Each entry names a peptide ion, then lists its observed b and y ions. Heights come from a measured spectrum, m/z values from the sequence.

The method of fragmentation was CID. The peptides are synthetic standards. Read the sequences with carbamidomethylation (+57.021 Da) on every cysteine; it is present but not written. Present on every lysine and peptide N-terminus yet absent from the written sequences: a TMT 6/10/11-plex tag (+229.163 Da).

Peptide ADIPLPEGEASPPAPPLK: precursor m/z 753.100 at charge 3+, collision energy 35
1) (293.710 1) = y3++
2) (342.236 16) = y4++
3) (376.276 5) = y1
4) (426.281 1) = y6++
5) (474.808 100) = y7++
6) (489.360 2) = y2
7) (518.324 6) = y8++
8) (529.318 6) = b3
9) (586.413 6) = y3
10) (646.874 7) = y11++
11) (683.465 27) = y4
12) (739.455 20) = b5
13) (836.508 2) = b6
14) (851.555 13) = y6
15) (864.990 1) = y15++
16) (948.608 30) = y7
17) (965.551 3) = b7
18) (1035.640 4) = y8
19) (1151.615 2) = b9
20) (1222.652 5) = b10
21) (1292.741 1) = y11
22) (1309.684 36) = b11
23) (1574.826 1) = b14

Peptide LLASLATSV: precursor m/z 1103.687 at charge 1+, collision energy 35
1) (343.254 5) = b1
2) (456.338 16) = b2
3) (527.375 26) = b3
4) (614.407 36) = b4
5) (727.492 56) = b5
6) (761.440 3) = y8
7) (798.529 100) = b6
8) (899.576 82) = b7
9) (986.608 25) = b8

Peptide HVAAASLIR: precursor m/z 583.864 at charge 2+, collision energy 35
1) (175.119 12) = y1
2) (288.203 2) = y2
3) (304.690 15) = b4++
4) (340.208 12) = b5++
5) (367.229 64) = b1
6) (383.724 9) = b6++
7) (401.287 2) = y3
8) (440.266 2) = b7++
9) (466.298 43) = b2
10) (488.319 7) = y4
11) (496.808 2) = b8++
12) (537.335 23) = b3
13) (559.356 13) = y5
14) (608.372 18) = b4
15) (630.393 23) = y6
16) (679.409 16) = b5
17) (701.430 93) = y7
18) (766.441 16) = b6
19) (800.499 100) = y8
20) (879.525 16) = b7
21) (992.609 24) = b8

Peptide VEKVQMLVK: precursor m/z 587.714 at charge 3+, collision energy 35
1) (329.239 9) = b1
2) (376.276 42) = y1
3) (408.273 25) = b3++
4) (457.807 23) = b4++
5) (458.281 23) = b2
6) (475.344 29) = y2
7) (521.837 100) = b5++
8) (643.899 38) = b7++
9) (652.430 35) = y7++
10) (693.433 39) = b8++
11) (716.952 39) = y8++
12) (719.469 29) = y4
13) (815.539 1) = b3
14) (847.527 13) = y5
15) (914.608 3) = b4
16) (946.596 6) = y6
17) (1173.707 1) = b6
18) (1385.859 1) = b8

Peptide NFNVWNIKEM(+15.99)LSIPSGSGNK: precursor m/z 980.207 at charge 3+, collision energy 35
1) (376.276 6) = y1
2) (547.340 3) = y3
3) (605.324 6) = b3
4) (691.394 29) = y5
5) (704.393 6) = b4
6) (737.932 10) = b8++
7) (778.426 6) = y6
8) (802.453 16) = b9++
9) (875.478 100) = y7
10) (890.472 16) = b5
11) (911.511 6) = y13++
12) (932.513 10) = b11++
13) (968.053 6) = y14++
14) (988.562 6) = y8
15) (1004.515 3) = b6
16) (1025.074 13) = y15++
17) (1032.571 42) = b13++
18) (1075.594 10) = y9
19) (1117.599 10) = b7
20) (1188.679 6) = y10
21) (1196.640 3) = b17++
22) (1298.204 3) = y19++

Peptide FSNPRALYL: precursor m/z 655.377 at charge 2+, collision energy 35
1) (295.165 10) = y2
2) (377.239 15) = b1
3) (408.249 7) = y3
4) (416.237 39) = b5++
5) (451.756 13) = b6++
6) (464.271 15) = b2
7) (479.286 1) = y4
8) (508.298 28) = b7++
9) (578.314 56) = b3
10) (589.830 100) = b8++
11) (635.388 2) = y5
12) (675.366 2) = b4
13) (732.440 32) = y6
14) (831.467 2) = b5
15) (846.483 12) = y7
16) (902.505 1) = b6
17) (933.515 39) = y8
18) (1015.589 6) = b7
19) (1178.652 2) = b8

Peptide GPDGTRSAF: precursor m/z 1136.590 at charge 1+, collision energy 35
1) (480.257 1) = y4
2) (499.271 10) = b3
3) (638.326 100) = y6
4) (657.341 1) = b5
5) (753.353 2) = y7
6) (813.442 6) = b6
7) (850.405 2) = y8
8) (900.474 3) = b7
9) (971.511 8) = b8

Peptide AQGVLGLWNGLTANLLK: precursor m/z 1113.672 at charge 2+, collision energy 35
1) (376.276 80) = y1
2) (429.266 40) = b2
3) (486.287 40) = b3
4) (489.360 20) = y2
5) (585.356 60) = b4
6) (586.864 40) = y9++
7) (602.444 20) = y3
8) (755.461 80) = b6
9) (787.524 20) = y5
10) (868.545 60) = b7
11) (888.572 100) = y6
12) (1054.625 60) = b8
13) (1058.677 100) = y8
14) (1168.668 40) = b9
15) (1172.720 80) = y9
16) (1358.799 80) = y10
17) (1439.821 20) = b12
18) (1471.883 20) = y11
19) (1528.905 100) = y12
20) (1641.989 40) = y13

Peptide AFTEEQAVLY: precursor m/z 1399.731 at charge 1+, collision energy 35
1) (448.276 4) = b2
2) (549.323 5) = b3
3) (678.366 16) = b4
4) (807.409 23) = b5
5) (935.467 36) = b6
6) (1006.504 73) = b7
7) (1105.573 100) = b8
8) (1218.657 48) = b9

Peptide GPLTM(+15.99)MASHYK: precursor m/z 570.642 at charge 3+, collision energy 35
1) (338.703 36) = y3++
2) (376.276 64) = y1
3) (382.219 21) = y4++
4) (417.737 7) = y5++
5) (483.257 7) = y6++
6) (497.328 7) = b3
7) (539.339 100) = y2
8) (556.775 7) = y7++
9) (586.294 14) = b9++
10) (598.376 7) = b4
11) (667.825 21) = b10++
12) (676.398 29) = y3
13) (745.412 43) = b5
14) (763.430 29) = y4
15) (947.489 14) = b7
16) (1034.521 14) = b8